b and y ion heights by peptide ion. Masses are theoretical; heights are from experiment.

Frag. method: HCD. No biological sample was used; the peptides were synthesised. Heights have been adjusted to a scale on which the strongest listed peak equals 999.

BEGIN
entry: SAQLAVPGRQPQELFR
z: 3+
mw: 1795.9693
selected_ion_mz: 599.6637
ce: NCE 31
| 159.0764 | 79 | = b2
| 175.1190 | 58 | = y1
| 287.1350 | 146 | = b3
| 322.1874 | 12 | = y2
| 395.2163 | 10 | = y6++
| 400.2191 | 61 | = b4
| 435.2714 | 20 | = y3
| 471.2562 | 48 | = b5
| 537.2961 | 13 | = y8++
| 564.3140 | 11 | = y4
| 565.8069 | 27 | = y9++
| 570.3246 | 21 | = b6
| 614.3333 | 999 | = y10++
| 663.8675 | 410 | = y11++
| 699.3860 | 945 | = y12++
| 755.9281 | 539 | = y13++
| 789.4254 | 45 | = y6
| 811.9361 | 63 | = b15++
| 819.9573 | 99 | = y14++
| 917.4839 | 24 | = y7
END

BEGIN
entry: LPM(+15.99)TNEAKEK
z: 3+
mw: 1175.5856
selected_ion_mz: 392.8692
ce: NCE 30
| 147.1128 | 810 | = y1
| 211.1441 | 67 | = b2
| 238.1474 | 437 | = y4++
| 276.1554 | 474 | = y2
| 404.2504 | 410 | = y3
| 410.2140 | 174 | = y7++
| 475.2875 | 470 | = y4
| 483.7317 | 294 | = y8++
| 532.2581 | 999 | = y9++
| 604.3301 | 172 | = y5
| 702.3127 | 37 | = b6
| 718.3730 | 330 | = y6
| 819.4207 | 540 | = y7
| 966.4561 | 177 | = y8
END

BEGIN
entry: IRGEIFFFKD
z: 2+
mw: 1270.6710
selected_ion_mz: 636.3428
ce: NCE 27
| 134.0448 | 13 | = y1
| 262.1397 | 641 | = y2
| 270.1924 | 28 | = b2
| 358.7081 | 30 | = b6++
| 409.2082 | 235 | = y3
| 432.2423 | 64 | = b7++
| 456.2565 | 58 | = b4
| 505.7766 | 24 | = b8++
| 556.2766 | 85 | = y4
| 569.3406 | 112 | = b5
| 569.8240 | 73 | = b9++
| 579.8007 | 11 | = y9++
| 703.3450 | 44 | = y5
| 716.4090 | 324 | = b6
| 816.4291 | 14 | = y6
| 863.4774 | 771 | = b7
| 1002.4931 | 27 | = y8
| 1010.5458 | 999 | = b8
END

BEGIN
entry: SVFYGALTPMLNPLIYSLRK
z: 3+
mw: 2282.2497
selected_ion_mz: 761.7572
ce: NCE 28
| 147.1128 | 56 | = y1
| 187.1077 | 325 | = b2
| 334.1761 | 410 | = b3
| 554.2609 | 46 | = b5
| 666.3933 | 90 | = y5
| 722.9209 | 999 | = y12++
| 773.4447 | 728 | = y13++
| 829.9868 | 354 | = y14++
| 865.5053 | 164 | = y15++
| 894.0161 | 703 | = y16++
| 975.5477 | 374 | = y17++
| 989.6143 | 243 | = y8
| 1049.0819 | 181 | = y18++
| 1103.6571 | 68 | = y9
| 1444.8345 | 221 | = y12
END

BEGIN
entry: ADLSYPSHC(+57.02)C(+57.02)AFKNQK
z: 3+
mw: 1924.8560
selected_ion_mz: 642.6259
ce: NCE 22
| 187.0713 | 71 | = b2
| 300.1554 | 101 | = b3
| 387.1874 | 97 | = b4
| 528.2417 | 6 | = y8++
| 550.2507 | 57 | = b5
| 596.7711 | 19 | = y9++
| 640.2872 | 29 | = y10++
| 664.3777 | 8 | = y5
| 688.8135 | 999 | = y11++
| 770.3452 | 391 | = y12++
| 813.8612 | 682 | = y13++
| 870.4033 | 221 | = y14++
| 871.3945 | 80 | = b8
| 890.3825 | 7 | = b15++
| 927.9167 | 39 | = y15++
END

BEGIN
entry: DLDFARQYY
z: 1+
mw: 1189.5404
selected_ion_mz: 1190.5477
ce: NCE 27
| 182.0812 | 11 | = y1
| 344.1452 | 45 | = b3
| 473.2031 | 48 | = y3
| 491.2137 | 36 | = b4
| 562.2507 | 46 | = b5
| 629.3042 | 23 | = y4
| 700.3413 | 31 | = y5
| 718.3519 | 167 | = b6
| 846.4105 | 53 | = b7
| 847.4097 | 999 | = y6
| 962.4366 | 67 | = y7
| 1009.4738 | 101 | = b8
| 1075.5208 | 605 | = y8
END

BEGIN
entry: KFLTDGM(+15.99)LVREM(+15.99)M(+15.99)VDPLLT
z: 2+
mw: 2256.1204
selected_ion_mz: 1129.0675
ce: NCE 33
| 233.1496 | 232 | = y2
| 276.1707 | 275 | = b2
| 389.2547 | 374 | = b3
| 443.2864 | 712 | = y4
| 490.3024 | 170 | = b4
| 605.3293 | 672 | = b5
| 727.3625 | 85 | = b12++
| 800.8802 | 145 | = b13++
| 804.4172 | 236 | = y7
| 809.3862 | 103 | = b7
| 850.4144 | 76 | = b14++
| 907.9279 | 999 | = b15++
| 922.4703 | 77 | = b8
| 956.4543 | 128 | = b16++
| 1012.9963 | 240 | = b17++
| 1021.5387 | 173 | = b9
| 1069.5383 | 158 | = b18++
END

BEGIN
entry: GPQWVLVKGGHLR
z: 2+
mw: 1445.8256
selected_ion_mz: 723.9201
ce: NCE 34
| 155.0815 | 170 | = b2
| 175.1190 | 247 | = y1
| 283.1401 | 314 | = b3
| 288.2030 | 35 | = y2
| 383.7378 | 26 | = y7++
| 425.2619 | 27 | = y3
| 440.2798 | 26 | = y8++
| 469.2194 | 253 | = b4
| 482.2834 | 66 | = y4
| 489.8140 | 43 | = y9++
| 539.3049 | 441 | = y5
| 568.2878 | 125 | = b5
| 582.8536 | 104 | = y10++
| 667.3998 | 535 | = y6
| 681.3719 | 79 | = b6
| 695.4093 | 60 | = y12++
| 766.4683 | 525 | = y7
| 780.4403 | 36 | = b7
| 879.5523 | 999 | = y8
| 978.6207 | 649 | = y9
| 1164.7001 | 417 | = y10
| 1292.7585 | 122 | = y11
END

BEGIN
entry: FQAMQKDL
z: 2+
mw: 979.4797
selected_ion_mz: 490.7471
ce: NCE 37
| 132.1019 | 195 | = y1
| 247.1288 | 154 | = y2
| 276.1343 | 951 | = b2
| 317.6651 | 16 | = y5++
| 347.1714 | 351 | = b3
| 375.2238 | 999 | = y3
| 478.2119 | 24 | = b4
| 503.2824 | 127 | = y4
| 634.3229 | 112 | = y5
| 705.3600 | 171 | = y6
| 833.4186 | 14 | = y7
| 849.3923 | 15 | = b7
END

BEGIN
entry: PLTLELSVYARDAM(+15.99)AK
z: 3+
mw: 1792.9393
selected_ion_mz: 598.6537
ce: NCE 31
| 147.1128 | 421 | = y1
| 211.1441 | 689 | = b2
| 218.1499 | 86 | = y2
| 312.1918 | 264 | = b3
| 436.2224 | 57 | = y4
| 471.2291 | 77 | = y8++
| 554.3184 | 109 | = b5
| 564.2793 | 218 | = y10++
| 620.8214 | 236 | = y11++
| 685.3427 | 402 | = y12++
| 741.8847 | 419 | = y13++
| 792.4085 | 999 | = y14++
| 824.4242 | 109 | = b15++
| 848.9506 | 270 | = y15++
| 941.4509 | 111 | = y8
| 1127.5514 | 98 | = y10
END

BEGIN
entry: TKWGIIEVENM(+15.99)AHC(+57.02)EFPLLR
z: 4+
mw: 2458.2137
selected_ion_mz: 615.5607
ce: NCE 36
| 175.1190 | 606 | = y1
| 230.1499 | 313 | = b2
| 249.6736 | 110 | = y4++
| 288.2030 | 176 | = y2
| 401.2871 | 140 | = y3
| 416.2292 | 114 | = b3
| 467.7444 | 26 | = y7++
| 473.2507 | 144 | = b4
| 498.3398 | 946 | = y4
| 536.2739 | 519 | = y8++
| 571.7924 | 173 | = y9++
| 586.3348 | 711 | = b5
| 645.3101 | 80 | = y10++
| 645.4083 | 451 | = y5
| 699.4188 | 199 | = b6
| 702.3315 | 296 | = y11++
| 766.8528 | 286 | = y12++
| 774.4509 | 388 | = y6
| 816.3871 | 265 | = y13++
| 828.4614 | 240 | = b7
| 880.9084 | 136 | = y14++
| 927.5298 | 53 | = b8
| 934.4815 | 999 | = y7
| 937.4504 | 28 | = y15++
| 1071.5404 | 569 | = y8
| 1142.5775 | 298 | = y9
END

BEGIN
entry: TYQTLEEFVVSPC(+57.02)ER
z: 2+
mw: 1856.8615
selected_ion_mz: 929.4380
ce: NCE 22
| 175.1190 | 63 | = y1
| 393.1768 | 119 | = b3
| 494.2245 | 71 | = b4
| 561.2449 | 570 | = y4
| 607.3086 | 110 | = b5
| 648.2770 | 999 | = y5
| 736.3512 | 251 | = b6
| 747.3454 | 513 | = y6
| 797.3825 | 177 | = y13++
| 846.4138 | 356 | = y7
| 865.3938 | 114 | = b7
| 993.4822 | 339 | = y8
| 1012.4622 | 167 | = b8
| 1111.5306 | 309 | = b9
| 1122.5248 | 362 | = y9
| 1210.5990 | 229 | = b10
| 1251.5674 | 445 | = y10
| 1297.6311 | 160 | = b11
| 1364.6515 | 102 | = y11
| 1465.6991 | 162 | = y12
END

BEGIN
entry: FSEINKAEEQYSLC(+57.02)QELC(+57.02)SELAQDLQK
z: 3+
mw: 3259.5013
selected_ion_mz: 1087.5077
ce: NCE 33
| 147.1128 | 204 | = y1
| 235.1077 | 169 | = b2
| 275.1714 | 316 | = y2
| 364.1503 | 356 | = b3
| 388.2554 | 387 | = y3
| 477.2344 | 114 | = b4
| 503.2824 | 711 | = y4
| 524.7509 | 50 | = b9++
| 588.7802 | 137 | = b10++
| 591.2773 | 133 | = b5
| 631.3409 | 541 | = y5
| 670.3119 | 56 | = b11++
| 702.3781 | 999 | = y6
| 713.8279 | 83 | = b12++
| 719.3723 | 139 | = b6
| 790.4094 | 200 | = b7
| 815.4622 | 578 | = y7
| 914.4146 | 41 | = b15++
| 919.4520 | 298 | = b8
| 944.5048 | 266 | = y8
| 978.9359 | 51 | = b16++
| 1031.5367 | 736 | = y9
| 1048.4945 | 278 | = b9
| 1176.5531 | 269 | = b10
| 1191.5674 | 745 | = y10
| 1304.6515 | 439 | = y11
| 1339.6165 | 142 | = b11
| 1426.6486 | 99 | = b12
| 1433.6941 | 272 | = y12
| 1539.7325 | 90 | = b13
| 1561.7527 | 74 | = y13
| 1721.7833 | 85 | = y14
END

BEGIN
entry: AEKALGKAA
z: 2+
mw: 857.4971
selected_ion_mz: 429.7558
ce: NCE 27
| 161.0921 | 179 | = y2
| 201.0870 | 740 | = b2
| 230.1499 | 119 | = y5++
| 329.7159 | 999 | = y7++
| 346.2085 | 68 | = y4
| 385.2320 | 293 | = b8++
| 394.2372 | 161 | = y8++
| 459.2926 | 55 | = y5
| 530.3297 | 83 | = y6
| 658.4246 | 810 | = y7
| 787.4672 | 61 | = y8
END